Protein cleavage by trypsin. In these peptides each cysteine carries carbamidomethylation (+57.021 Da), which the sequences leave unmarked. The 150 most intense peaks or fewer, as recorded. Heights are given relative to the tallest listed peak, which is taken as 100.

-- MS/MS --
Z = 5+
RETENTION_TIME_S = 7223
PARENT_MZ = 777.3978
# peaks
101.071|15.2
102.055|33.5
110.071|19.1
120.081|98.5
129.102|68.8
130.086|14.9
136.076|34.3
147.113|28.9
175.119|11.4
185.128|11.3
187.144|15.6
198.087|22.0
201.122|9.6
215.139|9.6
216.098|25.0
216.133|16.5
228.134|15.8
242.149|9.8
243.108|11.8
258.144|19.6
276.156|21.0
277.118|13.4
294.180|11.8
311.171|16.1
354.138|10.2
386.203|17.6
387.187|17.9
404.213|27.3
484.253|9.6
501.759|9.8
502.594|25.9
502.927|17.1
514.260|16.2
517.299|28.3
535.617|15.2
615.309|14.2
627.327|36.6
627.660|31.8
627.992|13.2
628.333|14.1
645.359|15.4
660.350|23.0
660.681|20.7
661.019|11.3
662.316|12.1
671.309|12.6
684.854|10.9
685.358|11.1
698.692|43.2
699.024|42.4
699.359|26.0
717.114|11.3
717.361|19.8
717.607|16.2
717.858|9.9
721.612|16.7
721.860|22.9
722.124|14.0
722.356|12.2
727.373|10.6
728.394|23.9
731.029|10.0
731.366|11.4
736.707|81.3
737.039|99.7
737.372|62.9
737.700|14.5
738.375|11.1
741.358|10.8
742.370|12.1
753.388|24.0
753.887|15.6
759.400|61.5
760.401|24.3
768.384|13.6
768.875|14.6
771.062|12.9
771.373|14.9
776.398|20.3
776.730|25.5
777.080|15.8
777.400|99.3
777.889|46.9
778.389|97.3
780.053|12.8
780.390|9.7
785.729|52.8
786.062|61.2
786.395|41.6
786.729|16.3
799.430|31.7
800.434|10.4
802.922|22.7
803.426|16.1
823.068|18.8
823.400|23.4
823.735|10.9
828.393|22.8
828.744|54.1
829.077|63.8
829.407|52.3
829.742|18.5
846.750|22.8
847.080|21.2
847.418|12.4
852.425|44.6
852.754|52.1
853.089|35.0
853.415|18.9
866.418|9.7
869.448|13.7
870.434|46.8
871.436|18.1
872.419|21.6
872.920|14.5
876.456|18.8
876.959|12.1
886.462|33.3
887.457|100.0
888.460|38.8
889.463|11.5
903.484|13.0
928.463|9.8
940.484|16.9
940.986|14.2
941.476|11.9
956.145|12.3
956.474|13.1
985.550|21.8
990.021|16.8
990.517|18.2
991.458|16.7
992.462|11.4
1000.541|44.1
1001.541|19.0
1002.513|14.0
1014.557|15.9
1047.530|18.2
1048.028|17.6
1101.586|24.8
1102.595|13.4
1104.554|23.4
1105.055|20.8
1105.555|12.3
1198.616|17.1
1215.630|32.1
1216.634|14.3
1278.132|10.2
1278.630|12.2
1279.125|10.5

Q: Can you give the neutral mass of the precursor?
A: Taking the proton mass 1.00728 off the m/z and then multiplying by 5 gives 3881.953 Da.

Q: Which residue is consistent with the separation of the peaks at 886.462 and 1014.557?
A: Here the gap is 128.095, a match for lysine (K) with its residue mass of 128.095.

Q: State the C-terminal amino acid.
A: K (lysine).

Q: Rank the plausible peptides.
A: RELDTIASKPAGEHVFQVDNFEALNTIQNQLQEK
Confidence: near certain

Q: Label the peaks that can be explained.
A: 101.071 -> Imm-Q, 102.055 -> Imm-E, 110.071 -> Imm-H, 120.081 -> Imm-F, 129.102 -> y1-18, 130.086 -> y1-17, 147.113 -> y1, 185.128 -> int. IA, 187.144 -> int. TI-28, 198.087 -> int. NT-18, 215.139 -> int. TI, 216.098 -> int. NT, 216.133 -> int. SK, 228.134 -> int. QV, 242.149 -> int. IQ, 243.108 -> int. QN, 258.144 -> y2-18, 276.156 -> y2, 277.118 -> int. FE, 386.203 -> y3-18, 387.187 -> y3-17, 404.213 -> y3, 484.253 -> int. IQNQ, 502.594 -> b14^3, 502.927 -> b14^3 isotope, 514.260 -> b4, 517.299 -> y4, 535.617 -> b15^3, 615.309 -> b5, 627.327 -> b17^3, 627.660 -> b17^3 isotope, 627.992 -> b17^3 2nd isotope, 645.359 -> y5, 660.350 -> b18^3, 660.681 -> b18^3 isotope, 661.019 -> b18^3 2nd isotope, 684.854 -> b13^2, 685.358 -> b13^2 isotope, 698.692 -> b19^3, 699.024 -> b19^3 isotope, 699.359 -> b19^3 2nd isotope, 728.394 -> b6, 736.707 -> b20^3, 737.039 -> b20^3 isotope, 737.372 -> b20^3 2nd isotope, 737.700 -> b20^3 3rd isotope, 742.370 -> y6-17, 753.388 -> b14^2, 753.887 -> b14^2 isotope, 759.400 -> y6, 760.401 -> y6 isotope, 777.400 -> precursor^5, 785.729 -> b21^3, 786.062 -> b21^3 isotope, 786.395 -> b21^3 2nd isotope, 786.729 -> b21^3 3rd isotope, 799.430 -> b7, 800.434 -> b7 isotope, 802.922 -> b15^2, 803.426 -> b15^2 isotope, 828.744 -> b22^3, 829.077 -> b22^3 isotope, 829.407 -> b22^3 2nd isotope, 829.742 -> b22^3 3rd isotope, 852.425 -> b23^3, 852.754 -> b23^3 isotope, 853.089 -> b23^3 2nd isotope, 870.434 -> y7-17, 871.436 -> y7-17 isotope, 876.456 -> b16^2, 876.959 -> b16^2 isotope, 886.462 -> b8, 887.457 -> y7, 888.460 -> y7 isotope, 889.463 -> y7 2nd isotope, 940.484 -> b17^2, 940.986 -> b17^2 isotope, 990.021 -> b18^2, 990.517 -> b18^2 isotope, 1000.541 -> y8, 1001.541 -> y8 isotope, 1002.513 -> y17^2, 1014.557 -> b9, 1047.530 -> b19^2, 1048.028 -> b19^2 isotope, 1101.586 -> y9, 1102.595 -> y9 isotope, 1104.554 -> b20^2, 1105.055 -> b20^2 isotope, 1105.555 -> b20^2 2nd isotope, 1198.616 -> y10-17, 1215.630 -> y10, 1216.634 -> y10 isotope, 1278.132 -> b23^2, 1278.630 -> b23^2 isotope, 1279.125 -> b23^2 2nd isotope

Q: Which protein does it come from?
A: Integrin alpha-M (Itgam, P05555), residues 298 to 331; the same sequence is also encoded elsewhere (other genes: 6).

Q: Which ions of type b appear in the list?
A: b4, b5, b6, b7, b8, b9, b13, b14, b15, b16, b17, b18, b19, b20, b21, b22 and b23.

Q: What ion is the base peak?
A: It is y7 at m/z 887.457: the last 7 residues (QNQLQEK), charge 1+.